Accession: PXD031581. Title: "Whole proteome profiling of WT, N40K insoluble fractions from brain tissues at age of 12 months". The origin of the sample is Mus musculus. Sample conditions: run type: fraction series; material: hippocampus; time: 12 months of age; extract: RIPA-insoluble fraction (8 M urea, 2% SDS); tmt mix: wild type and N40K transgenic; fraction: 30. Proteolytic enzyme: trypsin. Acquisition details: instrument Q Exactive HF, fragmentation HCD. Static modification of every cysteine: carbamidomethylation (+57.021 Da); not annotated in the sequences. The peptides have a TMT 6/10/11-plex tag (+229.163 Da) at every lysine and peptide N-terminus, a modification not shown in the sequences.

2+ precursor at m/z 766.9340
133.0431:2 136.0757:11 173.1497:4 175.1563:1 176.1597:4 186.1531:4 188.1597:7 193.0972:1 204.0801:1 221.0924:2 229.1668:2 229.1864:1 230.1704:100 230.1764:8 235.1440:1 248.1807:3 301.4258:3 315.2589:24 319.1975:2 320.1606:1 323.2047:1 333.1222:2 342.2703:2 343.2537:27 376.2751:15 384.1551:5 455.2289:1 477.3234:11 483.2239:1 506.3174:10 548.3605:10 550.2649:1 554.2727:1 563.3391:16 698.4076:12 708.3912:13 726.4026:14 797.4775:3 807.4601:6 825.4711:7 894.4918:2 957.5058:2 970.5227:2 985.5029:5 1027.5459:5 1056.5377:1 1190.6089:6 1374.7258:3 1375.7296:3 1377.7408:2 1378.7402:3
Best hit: IYGYVCATK, 0.99
PTMs: only the fixed ones | Molecular formula: C65[13C]8H115N13[15N]2O18S | Precursor error: +3.9 ppm | Intensity explained: 84% | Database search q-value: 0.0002 | Source protein: Ubiquitin carboxyl-terminal hydrolase CYLD (Cyld, Q80TQ2) | Protein positions: 646-654 | Residues the ladder does not order: none
Peak annotations:
133.04	C(cam) immonium
136.08	Y immonium
193.10	int. YG-CO
221.09	int. YG
230.17	intact tag
315.26	a1
320.16	int. GYV
333.12	int. CAT
343.25	b1
376.28	y1
384.16	int. YGY
477.32	y2
483.22	int. YGYV
506.32	b2
548.36	y3
563.34	b3
698.41	a4
708.39	y4
726.40	b4
797.48	a5
807.46	y5
825.47	b5
957.51	a6
970.52	y6
985.50	b6
1027.55	y7
1056.54	b7
1190.61	y8